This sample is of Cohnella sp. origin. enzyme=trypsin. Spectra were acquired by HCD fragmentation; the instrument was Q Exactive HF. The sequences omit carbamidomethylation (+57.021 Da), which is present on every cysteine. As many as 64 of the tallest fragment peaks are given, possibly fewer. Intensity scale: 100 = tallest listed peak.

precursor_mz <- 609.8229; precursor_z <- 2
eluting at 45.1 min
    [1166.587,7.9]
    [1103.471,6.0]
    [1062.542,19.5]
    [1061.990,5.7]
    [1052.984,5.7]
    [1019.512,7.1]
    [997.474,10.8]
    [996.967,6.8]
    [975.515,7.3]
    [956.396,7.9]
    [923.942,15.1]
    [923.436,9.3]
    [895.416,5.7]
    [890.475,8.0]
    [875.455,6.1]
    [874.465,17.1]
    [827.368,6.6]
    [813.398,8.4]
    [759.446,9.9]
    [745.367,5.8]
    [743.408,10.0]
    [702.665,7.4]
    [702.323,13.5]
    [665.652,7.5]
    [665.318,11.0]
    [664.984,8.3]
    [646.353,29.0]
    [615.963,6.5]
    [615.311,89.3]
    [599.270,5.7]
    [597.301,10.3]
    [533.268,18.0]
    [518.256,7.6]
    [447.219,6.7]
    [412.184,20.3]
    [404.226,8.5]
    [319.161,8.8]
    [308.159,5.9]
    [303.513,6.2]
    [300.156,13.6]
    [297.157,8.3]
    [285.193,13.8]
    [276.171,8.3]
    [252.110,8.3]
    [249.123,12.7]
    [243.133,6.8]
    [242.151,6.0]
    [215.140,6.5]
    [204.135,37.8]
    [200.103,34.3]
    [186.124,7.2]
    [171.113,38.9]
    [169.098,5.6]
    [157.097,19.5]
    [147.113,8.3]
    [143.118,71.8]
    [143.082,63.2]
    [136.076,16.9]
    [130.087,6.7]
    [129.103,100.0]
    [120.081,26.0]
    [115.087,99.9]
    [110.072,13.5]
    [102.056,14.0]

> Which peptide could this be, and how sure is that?
GVSTDILEASAR
Est. probability: 0.99

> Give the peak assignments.
102.056: imm(E), 129.103: a2, 157.097: b2, 404.226: y4, 533.268: y5, 646.353: y6, 874.465: y8, 975.515: y9, 1062.542: y10
Looks chimeric with: AAGLEFGYHNHAFEFKPAQDGK/4 at m/z 609.30, with 143.082: b2, 147.113: y1, 200.103: b3, 204.135: y2, 319.161: y3, 447.219: y4, 518.256: y5, 615.311: y6, 743.408: y7, 890.475: y8, 1019.512: y9, 1166.587: y10